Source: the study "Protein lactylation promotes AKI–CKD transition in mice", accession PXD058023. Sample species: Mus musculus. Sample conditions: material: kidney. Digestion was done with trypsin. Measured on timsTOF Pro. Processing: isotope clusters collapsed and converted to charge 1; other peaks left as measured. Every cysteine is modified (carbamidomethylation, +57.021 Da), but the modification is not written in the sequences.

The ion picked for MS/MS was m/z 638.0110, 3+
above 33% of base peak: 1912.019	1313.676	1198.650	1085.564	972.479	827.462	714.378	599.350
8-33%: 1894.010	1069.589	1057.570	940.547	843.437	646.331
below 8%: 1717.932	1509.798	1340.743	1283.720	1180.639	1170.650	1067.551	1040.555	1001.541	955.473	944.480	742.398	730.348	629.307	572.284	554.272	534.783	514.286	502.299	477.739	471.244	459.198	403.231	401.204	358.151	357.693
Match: GHYTIGK[+86.0368]EIIDPVLDR, 90%
Formula: C86H138N22O27
Monoisotopic mass: 1911.0102 Da
Explained intensity: 95%
Bond coverage: 12 of 15
Organism: Mus musculus
Peak assignments: y6^2 (357.69), b3 (358.15), internal-GK[+86.0368]E (401.20), y3 (403.23), b4 (459.20), internal-EIID (471.24), b8-18^2 (477.74), y4 (502.30), internal-IGK[+86.0368]E (514.29), b5-18 (554.27), b5 (572.28), y5 (599.35), b6 (629.31), y6 (714.38), y7 (827.46), b7 (843.44), y8 (940.55), a8 (944.48), b8 (972.48), a9 (1057.57), b9-18 (1067.55), y9 (1069.59), b9 (1085.56), a10 (1170.65), b10-18 (1180.64), b10 (1198.65), y10 (1283.72), b11 (1313.68), y11 (1340.74), b13 (1509.80), y14 (1717.93), precursor (1912.02)